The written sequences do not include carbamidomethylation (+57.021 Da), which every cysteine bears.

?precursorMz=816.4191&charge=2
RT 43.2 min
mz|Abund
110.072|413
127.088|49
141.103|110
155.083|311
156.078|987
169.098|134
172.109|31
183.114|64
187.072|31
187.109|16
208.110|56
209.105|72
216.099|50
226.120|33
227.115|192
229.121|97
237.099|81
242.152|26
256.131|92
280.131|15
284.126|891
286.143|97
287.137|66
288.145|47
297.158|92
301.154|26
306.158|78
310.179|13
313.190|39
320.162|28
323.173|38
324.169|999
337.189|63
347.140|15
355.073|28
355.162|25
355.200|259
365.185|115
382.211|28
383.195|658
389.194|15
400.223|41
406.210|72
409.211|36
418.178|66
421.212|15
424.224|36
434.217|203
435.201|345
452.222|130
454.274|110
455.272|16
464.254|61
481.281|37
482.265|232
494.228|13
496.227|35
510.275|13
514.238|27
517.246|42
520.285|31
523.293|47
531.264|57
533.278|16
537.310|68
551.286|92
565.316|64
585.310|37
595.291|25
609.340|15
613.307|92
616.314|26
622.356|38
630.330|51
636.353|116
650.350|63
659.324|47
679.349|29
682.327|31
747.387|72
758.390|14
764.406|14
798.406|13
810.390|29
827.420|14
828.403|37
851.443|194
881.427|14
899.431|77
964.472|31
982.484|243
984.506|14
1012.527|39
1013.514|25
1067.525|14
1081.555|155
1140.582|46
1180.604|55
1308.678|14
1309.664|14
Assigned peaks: y1 156.078, y2 227.115, y3 324.169, y5 565.316, y6 636.353, y7 764.406, y8 851.443, y9 982.484, y10 1081.555, y12 1309.664, b2 169.098, b4 323.173, b6 551.286, b7 650.350, b11 1067.525, b12 1180.604, b13 1308.678, y2-H2O 209.105, y3-H2O 306.158, y4-H2O 434.217, y4-NH3 435.201, y7-NH3 747.387, y9-H2O 964.472, b6-H2O 533.278, a2 141.103, a6 523.293, a7 622.356, int. PG-CO 127.088, int. PG 155.083, int. GE 187.072, int. SQ 216.099, int. QP 226.120, int. EV 229.121, int. IQ 242.152, int. PGE 284.126, int. GEV 286.143, int. SQA 287.137, int. QPA 297.158, int. QAI 313.190, int. MSQ 347.140, int. APGE 355.162, int. PGEV 383.195, int. SQAI 400.223, int. MSQA 418.178, int. PGEVV 482.265, int. PGEVVM 613.307, immonium H 110.072
Peptide: PAPGEVVMSQAIQPAH, probability 98%
Chemical formula: C71H114N20O22S; Calculated monoisotopic mass: 1630.8137 Da; Error: +6.1 ppm; Share of listed intensity explained: 77%; Bond coverage: 12 of 15; Protein match: Acetyl-coenzyme A thioesterase (ACOT12, Q8WYK0); Residues: 4-19; Organism: Homo sapiens; Measured neutral mass: 1630.824 Da; Residues whose order the peaks leave open: P1-A2, P3-G4, E5-V6

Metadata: The sample analysed here came from Homo sapiens. MS/MS fragmentation: HCD.